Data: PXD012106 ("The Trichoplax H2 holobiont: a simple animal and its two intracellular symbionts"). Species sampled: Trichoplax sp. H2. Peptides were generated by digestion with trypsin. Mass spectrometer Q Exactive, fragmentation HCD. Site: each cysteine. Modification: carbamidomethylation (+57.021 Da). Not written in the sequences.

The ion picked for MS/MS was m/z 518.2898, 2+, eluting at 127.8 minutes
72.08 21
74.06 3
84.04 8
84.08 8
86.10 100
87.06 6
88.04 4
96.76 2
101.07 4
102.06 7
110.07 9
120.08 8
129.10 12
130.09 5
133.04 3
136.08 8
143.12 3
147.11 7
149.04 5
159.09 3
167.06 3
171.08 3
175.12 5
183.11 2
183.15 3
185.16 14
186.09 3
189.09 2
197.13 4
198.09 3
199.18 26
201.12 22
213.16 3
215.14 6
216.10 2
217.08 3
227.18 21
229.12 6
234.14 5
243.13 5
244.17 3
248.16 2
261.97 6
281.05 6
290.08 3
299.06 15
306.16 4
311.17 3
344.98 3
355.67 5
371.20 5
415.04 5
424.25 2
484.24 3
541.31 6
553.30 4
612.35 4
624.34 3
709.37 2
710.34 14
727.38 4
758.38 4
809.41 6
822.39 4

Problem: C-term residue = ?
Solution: The residue is lysine (K).

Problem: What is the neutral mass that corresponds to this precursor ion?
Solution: Neutral mass: 1034.565 Da; formula: (m/z − 1.00728) × 2.

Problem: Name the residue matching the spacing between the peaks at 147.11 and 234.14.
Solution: The distance between the peaks is 87.03, which fits the residue mass of serine (S), 87.03.

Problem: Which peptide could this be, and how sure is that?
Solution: LIVPEYSSK
Estimated probability: 99%
Not ruled out: none

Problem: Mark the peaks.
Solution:
y(1): 147.11
y(2): 234.14
y(4): 484.24
y(6): 710.34
y(6)++: 355.67
y(7): 809.41
b(2): 227.18
y(1)-H2O: 129.10
y(1)-NH3: 130.09
a(2): 199.18
internal IV-CO: 185.16
internal VP: 197.13
internal IV: 213.16
imm(V): 72.08
imm(E-H2O): 84.04
imm(K-NH3): 84.08
imm(L/I): 86.10
imm(E): 102.06
imm(Y): 136.08
Likely also present: QSLLEAANDAGIHSK, 3+, precursor 518.60. Ions: b(2) 216.10, y(3) 371.20, y(5) 541.31, y(6) 612.35, y(7) 727.38